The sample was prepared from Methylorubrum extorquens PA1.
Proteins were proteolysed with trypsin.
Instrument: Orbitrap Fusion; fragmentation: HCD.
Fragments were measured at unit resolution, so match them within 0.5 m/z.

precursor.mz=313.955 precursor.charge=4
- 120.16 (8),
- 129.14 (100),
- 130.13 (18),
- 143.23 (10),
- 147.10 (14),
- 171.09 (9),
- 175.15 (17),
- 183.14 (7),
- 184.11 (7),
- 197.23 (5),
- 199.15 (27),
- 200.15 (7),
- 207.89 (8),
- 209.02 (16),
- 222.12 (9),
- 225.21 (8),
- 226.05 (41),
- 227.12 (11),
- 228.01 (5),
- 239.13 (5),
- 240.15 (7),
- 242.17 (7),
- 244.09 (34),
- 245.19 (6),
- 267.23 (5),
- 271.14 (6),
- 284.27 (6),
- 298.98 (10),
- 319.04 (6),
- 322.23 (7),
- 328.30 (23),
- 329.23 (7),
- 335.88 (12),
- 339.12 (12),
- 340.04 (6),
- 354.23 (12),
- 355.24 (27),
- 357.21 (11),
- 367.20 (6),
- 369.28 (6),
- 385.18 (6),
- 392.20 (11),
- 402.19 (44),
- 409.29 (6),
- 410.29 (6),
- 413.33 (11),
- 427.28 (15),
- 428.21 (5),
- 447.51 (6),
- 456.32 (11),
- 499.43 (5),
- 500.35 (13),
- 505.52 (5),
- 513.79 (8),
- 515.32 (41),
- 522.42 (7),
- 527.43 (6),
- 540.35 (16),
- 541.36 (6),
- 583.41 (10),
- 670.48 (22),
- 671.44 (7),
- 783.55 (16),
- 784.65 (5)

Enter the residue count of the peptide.
Length: 11 residues.

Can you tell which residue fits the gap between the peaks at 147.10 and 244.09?
gap=96.99; residue=proline (P); residue mass=97.05

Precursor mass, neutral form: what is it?
Taking the proton mass 1.00728 off the m/z and then multiplying by 4 gives 1251.791 Da.

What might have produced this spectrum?
LLDKLGLKQPK
Estimated probability: 0.99
Lower-ranked matches: none in contention

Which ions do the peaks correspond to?
  129.14 y1-H2O
  244.09 y2
  355.24 y3-NH3
  199.15 a2
  670.48 y6
  783.55 y7
  147.10 y1
  500.35 y4
  354.23 y3-H2O
  335.88 y6^2
  456.32 y8^2
  392.20 y7^2
  583.41 b5
  513.79 y9^2
  671.44 y6 isotope
  784.65 y7 isotope